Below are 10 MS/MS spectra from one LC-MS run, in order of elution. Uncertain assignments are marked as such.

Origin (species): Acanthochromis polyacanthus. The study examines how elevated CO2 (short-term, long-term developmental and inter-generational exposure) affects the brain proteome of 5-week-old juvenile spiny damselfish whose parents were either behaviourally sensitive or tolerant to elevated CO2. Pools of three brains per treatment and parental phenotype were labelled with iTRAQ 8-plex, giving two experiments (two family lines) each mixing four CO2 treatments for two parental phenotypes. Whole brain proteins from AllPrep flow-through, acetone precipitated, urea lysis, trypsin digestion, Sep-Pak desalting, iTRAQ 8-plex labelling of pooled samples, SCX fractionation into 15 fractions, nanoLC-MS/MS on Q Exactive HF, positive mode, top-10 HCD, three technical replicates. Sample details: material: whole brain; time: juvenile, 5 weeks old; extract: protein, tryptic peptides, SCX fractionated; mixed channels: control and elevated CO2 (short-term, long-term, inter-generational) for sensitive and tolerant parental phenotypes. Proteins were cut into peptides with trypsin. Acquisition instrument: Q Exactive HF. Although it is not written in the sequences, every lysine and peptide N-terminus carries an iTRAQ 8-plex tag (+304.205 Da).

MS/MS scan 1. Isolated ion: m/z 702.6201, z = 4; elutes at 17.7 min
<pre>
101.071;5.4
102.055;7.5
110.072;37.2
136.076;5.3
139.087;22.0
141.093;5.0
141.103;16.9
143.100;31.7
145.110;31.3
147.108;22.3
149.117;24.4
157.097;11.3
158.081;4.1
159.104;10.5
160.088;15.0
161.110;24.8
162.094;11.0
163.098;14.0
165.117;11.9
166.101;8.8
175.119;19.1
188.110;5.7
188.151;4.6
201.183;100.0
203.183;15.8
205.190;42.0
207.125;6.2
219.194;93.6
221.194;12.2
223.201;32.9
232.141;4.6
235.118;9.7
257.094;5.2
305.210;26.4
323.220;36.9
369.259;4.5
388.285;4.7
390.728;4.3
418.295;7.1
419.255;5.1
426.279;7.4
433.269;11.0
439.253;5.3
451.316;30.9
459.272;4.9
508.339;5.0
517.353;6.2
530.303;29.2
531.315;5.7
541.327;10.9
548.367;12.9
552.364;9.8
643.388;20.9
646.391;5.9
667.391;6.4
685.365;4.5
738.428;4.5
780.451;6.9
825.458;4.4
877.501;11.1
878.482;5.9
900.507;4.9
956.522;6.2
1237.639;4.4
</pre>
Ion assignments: 175.119 y1, 232.141 y2, 459.272 y4, 530.303 y5, 643.388 y6, 780.451 y7, 390.728 y7(2+), 877.501 y8, 439.253 y8(2+), 1237.639 y12, 433.269 b1, 685.365 b6(2+), 101.071 immonium Q, 102.055 immonium E, 110.072 immonium H, 305.210 intact tag
Match: QMEKDETVGESSPHIANIGR via the M+1 peak (prob. 0.99)

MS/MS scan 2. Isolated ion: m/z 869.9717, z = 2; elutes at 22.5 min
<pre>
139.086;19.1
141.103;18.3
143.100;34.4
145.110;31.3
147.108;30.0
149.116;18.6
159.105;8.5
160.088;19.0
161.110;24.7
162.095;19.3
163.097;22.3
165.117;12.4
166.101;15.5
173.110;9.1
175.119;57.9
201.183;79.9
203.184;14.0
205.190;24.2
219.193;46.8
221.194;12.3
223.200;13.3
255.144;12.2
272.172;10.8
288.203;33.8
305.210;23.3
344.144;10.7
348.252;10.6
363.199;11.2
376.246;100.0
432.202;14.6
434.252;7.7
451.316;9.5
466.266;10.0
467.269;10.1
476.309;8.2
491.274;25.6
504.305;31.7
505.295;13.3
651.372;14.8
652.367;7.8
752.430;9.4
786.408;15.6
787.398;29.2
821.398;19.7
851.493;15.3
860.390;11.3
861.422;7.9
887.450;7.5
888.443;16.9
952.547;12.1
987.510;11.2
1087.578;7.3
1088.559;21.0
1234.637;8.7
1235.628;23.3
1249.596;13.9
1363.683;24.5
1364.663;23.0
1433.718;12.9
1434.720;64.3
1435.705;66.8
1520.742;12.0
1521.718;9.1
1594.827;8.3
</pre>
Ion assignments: 175.119 y1, 288.203 y2, 787.398 y7, 888.443 y8, 987.510 y9, 1088.559 y10, 1235.628 y11, 1363.683 y12, 376.246 b1, 504.305 b2, 651.372 b3, 752.430 b4, 851.493 b5, 952.547 b6, 1433.718 b11-18, 1434.720 b11-17, 348.252 a1, 476.309 a2
Match: AQFTVTPGSEQ(deam)IR (prob. 0.95)

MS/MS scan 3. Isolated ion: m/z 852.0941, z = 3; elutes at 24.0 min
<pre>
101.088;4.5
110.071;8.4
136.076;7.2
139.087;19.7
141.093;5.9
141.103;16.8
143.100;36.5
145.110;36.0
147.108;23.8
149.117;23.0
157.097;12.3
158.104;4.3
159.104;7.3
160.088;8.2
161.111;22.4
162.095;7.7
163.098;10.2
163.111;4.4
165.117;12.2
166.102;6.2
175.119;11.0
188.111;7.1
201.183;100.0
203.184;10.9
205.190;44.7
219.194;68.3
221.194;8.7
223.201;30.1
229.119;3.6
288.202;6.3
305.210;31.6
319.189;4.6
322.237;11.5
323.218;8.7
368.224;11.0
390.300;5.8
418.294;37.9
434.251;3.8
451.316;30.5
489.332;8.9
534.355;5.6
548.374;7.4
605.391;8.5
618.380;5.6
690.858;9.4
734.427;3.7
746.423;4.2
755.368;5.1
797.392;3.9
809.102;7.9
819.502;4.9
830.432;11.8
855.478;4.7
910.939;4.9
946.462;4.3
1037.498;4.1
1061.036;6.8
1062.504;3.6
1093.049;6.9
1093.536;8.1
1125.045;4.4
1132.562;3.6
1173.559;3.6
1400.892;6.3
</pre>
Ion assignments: 451.316 y1, 1173.559 y7, 418.294 b1, 489.332 b2, 618.380 b3, 746.423 b4, 690.858 b9(2+), 755.368 b10(2+), 534.355 y2-64, 797.392 y4-17, 390.300 a1, 830.432 precursor-64(3+), 136.076 immonium Y, 305.210 intact tag
Match: LAEQAERYDEMVESM(ox)K via the M+1 peak (prob. 0.30); LAEQAERYDEM(ox)VESMK via the M+1 peak (prob. 0.15); other (prob. 0.55)
The site of the modification is ambiguous.

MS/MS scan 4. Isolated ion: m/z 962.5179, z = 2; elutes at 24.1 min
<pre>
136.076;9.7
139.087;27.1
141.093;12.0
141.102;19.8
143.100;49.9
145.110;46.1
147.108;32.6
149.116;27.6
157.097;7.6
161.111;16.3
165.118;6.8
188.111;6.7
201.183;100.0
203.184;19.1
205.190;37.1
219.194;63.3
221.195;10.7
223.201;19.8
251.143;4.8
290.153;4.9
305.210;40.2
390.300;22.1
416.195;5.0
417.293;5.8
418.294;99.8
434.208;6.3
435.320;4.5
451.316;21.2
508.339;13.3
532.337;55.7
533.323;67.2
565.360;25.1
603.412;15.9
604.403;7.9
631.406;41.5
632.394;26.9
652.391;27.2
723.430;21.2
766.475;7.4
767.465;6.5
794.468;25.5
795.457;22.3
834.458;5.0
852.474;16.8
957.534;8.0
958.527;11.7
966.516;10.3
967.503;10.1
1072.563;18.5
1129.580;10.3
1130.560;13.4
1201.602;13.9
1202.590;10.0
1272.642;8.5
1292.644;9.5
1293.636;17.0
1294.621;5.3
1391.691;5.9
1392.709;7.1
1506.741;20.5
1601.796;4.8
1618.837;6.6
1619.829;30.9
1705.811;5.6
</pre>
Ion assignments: 451.316 y1, 508.339 y2, 565.360 y3, 652.391 y4, 723.430 y5, 852.474 y6, 967.503 y7, 1130.560 y8, 1293.636 y9, 1392.709 y10, 1506.741 y11, 418.294 b1, 532.337 b2, 631.406 b3, 794.468 b4, 957.534 b5, 1072.563 b6, 1201.602 b7, 1272.642 b8, 834.458 y6-18, 390.300 a1, 603.412 a3, 766.475 a4, 136.076 immonium Y, 305.210 intact tag
Match: INVYYN(deam)EASGGK (prob. 0.95)

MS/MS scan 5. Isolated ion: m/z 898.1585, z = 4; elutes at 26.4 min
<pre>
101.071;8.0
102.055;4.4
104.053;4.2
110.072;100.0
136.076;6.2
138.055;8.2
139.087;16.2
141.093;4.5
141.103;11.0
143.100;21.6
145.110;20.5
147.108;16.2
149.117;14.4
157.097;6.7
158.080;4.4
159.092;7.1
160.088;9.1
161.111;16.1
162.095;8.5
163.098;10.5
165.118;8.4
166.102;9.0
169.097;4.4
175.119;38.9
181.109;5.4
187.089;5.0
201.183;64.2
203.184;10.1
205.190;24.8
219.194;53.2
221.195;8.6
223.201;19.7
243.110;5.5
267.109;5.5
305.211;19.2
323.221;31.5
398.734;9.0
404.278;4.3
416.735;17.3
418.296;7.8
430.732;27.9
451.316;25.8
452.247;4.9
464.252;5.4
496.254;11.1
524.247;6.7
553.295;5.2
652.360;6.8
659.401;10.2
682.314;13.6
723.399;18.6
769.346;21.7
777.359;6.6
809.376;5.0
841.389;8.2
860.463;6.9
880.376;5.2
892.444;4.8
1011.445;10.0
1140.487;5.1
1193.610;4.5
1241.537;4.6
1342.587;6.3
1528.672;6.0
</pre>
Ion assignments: 175.119 y1, 524.247 y4, 682.314 y6, 769.346 y7, 1011.445 y9, 1140.487 y10, 1241.537 y11, 1342.587 y12, 452.247 b1, 553.295 b2, 652.360 b3, 723.399 b4, 860.463 b5, 430.732 b5(2+), 496.254 b6(2+), 777.359 b10(2+), 841.389 b11(2+), 880.376 y8-17, 659.401 b4-64, 101.071 immonium Q, 102.055 immonium E, 104.053 immonium M, 110.072 immonium H, 159.092 immonium W, 305.211 intact tag
Match: M(ox)TVAHMWFDNQIHEADTTENQSGTSFDR via the M+1 peak (prob. 0.99)

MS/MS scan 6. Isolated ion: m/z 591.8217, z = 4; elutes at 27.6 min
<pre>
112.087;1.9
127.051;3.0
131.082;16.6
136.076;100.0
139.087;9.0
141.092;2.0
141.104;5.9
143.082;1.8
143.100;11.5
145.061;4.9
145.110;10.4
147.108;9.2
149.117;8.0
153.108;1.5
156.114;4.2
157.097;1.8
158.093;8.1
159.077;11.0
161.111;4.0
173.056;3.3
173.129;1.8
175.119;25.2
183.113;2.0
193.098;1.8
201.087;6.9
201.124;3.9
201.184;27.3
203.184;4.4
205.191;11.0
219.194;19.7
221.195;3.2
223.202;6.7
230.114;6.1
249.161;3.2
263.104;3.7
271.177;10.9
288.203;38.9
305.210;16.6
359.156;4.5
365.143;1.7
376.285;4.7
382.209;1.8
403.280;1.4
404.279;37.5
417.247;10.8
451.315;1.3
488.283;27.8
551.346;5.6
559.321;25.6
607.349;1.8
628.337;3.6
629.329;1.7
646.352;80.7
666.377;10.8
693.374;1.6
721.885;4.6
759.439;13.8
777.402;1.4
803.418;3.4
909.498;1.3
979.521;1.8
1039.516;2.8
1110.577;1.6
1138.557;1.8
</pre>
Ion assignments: 175.119 y1, 288.203 y2, 417.247 y3, 488.283 y4, 559.321 y5, 646.352 y6, 759.439 y7, 979.521 y9, 404.279 b1, 551.346 b2, 666.377 b3, 607.349 b5(2+), 693.374 b7(2+), 721.885 b8(2+), 803.418 b9(2+), 158.093 y1-17, 271.177 y2-17, 628.337 y6-18, 629.329 y6-17, 376.285 a1, 131.082 int SA-28, 143.082 int AA, 145.061 int DG-28, 159.077 int SA, 173.056 int DG, 173.129 int IS-28, 183.113 int IS-18, 201.087 int AE, 201.124 int IS, 230.114 int SAA, 263.104 int FD, 359.156 int SAAE, 112.087 immonium R-17, 136.076 immonium Y, 305.210 intact tag
Match: VFDKDGN(deam)GYISAAELR (prob. 0.95)

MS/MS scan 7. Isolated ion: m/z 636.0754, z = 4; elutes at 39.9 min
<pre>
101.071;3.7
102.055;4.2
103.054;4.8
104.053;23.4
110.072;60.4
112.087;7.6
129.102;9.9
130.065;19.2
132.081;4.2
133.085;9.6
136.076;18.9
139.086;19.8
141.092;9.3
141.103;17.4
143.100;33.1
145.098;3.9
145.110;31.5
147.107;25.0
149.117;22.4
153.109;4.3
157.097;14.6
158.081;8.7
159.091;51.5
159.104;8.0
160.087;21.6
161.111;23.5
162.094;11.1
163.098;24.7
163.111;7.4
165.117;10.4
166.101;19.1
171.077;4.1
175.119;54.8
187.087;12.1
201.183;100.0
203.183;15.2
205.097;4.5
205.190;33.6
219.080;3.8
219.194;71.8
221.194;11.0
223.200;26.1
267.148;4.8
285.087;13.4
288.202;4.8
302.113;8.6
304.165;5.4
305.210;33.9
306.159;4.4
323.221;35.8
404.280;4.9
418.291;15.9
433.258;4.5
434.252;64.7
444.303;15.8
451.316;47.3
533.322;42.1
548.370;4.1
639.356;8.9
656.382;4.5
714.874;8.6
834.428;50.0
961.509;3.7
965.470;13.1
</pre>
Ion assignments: 175.119 y1, 444.303 y3, 656.382 y5, 714.874 y12(2+), 434.252 b1, 533.322 b2, 834.428 b4, 965.470 b5, 639.356 y5-17, 304.165 int FGV, 102.055 immonium E, 104.053 immonium M, 110.072 immonium H, 112.087 immonium R-17, 159.091 immonium W, 305.210 intact tag
Match: EVWDMFGVFFANHPDLRR via the M+1 peak (prob. 0.90)

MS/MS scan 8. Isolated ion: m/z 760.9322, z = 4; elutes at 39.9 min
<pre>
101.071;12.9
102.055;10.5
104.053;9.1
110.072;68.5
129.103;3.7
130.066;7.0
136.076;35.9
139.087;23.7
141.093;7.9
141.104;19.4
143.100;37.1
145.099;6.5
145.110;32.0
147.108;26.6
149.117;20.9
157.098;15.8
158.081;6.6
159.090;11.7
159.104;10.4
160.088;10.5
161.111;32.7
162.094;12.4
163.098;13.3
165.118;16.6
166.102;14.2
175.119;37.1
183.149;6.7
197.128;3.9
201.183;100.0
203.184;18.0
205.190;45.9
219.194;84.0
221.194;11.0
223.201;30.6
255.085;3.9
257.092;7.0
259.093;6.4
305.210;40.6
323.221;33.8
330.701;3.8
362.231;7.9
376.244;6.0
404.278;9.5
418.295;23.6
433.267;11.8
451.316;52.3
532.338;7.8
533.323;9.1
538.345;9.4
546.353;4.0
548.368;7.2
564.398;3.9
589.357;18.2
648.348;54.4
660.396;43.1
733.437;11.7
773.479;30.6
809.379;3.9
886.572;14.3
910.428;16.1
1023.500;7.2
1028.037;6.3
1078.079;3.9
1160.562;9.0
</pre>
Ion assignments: 175.119 y1, 809.379 y6, 910.428 y7, 1023.500 y8, 1160.562 y9, 1028.037 y14(2+), 362.231 b1, 433.267 b2, 532.338 b3, 589.357 b4, 660.396 b5, 773.479 b6, 886.572 b7, 102.055 immonium E, 110.072 immonium H, 136.076 immonium Y, 305.210 intact tag
Match: GAVGALLVYDIAKHLTYENVER via the M+1 peak (prob. 0.99)

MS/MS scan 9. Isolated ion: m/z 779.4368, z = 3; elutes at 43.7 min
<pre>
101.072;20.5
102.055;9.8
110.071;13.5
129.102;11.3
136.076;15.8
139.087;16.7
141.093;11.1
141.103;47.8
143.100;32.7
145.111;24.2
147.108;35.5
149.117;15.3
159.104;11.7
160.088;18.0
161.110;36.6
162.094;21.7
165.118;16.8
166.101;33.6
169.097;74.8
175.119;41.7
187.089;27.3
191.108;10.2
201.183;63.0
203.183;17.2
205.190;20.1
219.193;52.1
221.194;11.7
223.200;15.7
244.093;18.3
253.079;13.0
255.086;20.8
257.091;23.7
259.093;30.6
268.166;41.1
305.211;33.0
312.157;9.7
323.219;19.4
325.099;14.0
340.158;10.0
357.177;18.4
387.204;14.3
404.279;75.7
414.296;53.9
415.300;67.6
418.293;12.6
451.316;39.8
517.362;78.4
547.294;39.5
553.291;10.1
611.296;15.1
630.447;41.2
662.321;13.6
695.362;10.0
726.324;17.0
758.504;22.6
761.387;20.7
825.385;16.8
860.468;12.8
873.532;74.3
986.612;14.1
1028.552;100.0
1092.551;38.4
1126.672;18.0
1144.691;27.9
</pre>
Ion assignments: 175.119 y1, 611.296 y5, 726.324 y6, 825.385 y7, 1092.551 y10, 404.279 b1, 517.362 b2, 630.447 b3, 758.504 b4, 873.532 b5, 986.612 b6, 1144.691 b8, 547.294 y5-64, 662.321 y6-64, 761.387 y7-64, 1028.552 y10-64, 1126.672 b8-18, 268.166 int VPA, 357.177 int LQD, 101.072 immonium Q, 305.211 intact tag
Match: VILQDLTGVPAVVDFAAM(ox)R via the M+1 peak (prob. 0.99)

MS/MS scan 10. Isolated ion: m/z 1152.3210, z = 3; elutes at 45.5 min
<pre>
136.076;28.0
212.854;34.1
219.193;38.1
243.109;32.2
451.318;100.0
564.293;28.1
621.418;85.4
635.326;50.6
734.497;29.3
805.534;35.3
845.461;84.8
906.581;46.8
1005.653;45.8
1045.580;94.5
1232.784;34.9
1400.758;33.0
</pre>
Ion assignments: 451.318 y1, 621.418 y3, 734.497 y4, 805.534 y5, 906.581 y6, 1005.653 y7, 1232.784 y10, 564.293 b3, 635.326 b4, 845.461 b6, 1045.580 b8, 1400.758 b11, 136.076 immonium Y
Match: SGDAPITVNQLGAAYVSATTGAVVTALGLK via the M+1 peak (prob. 0.90)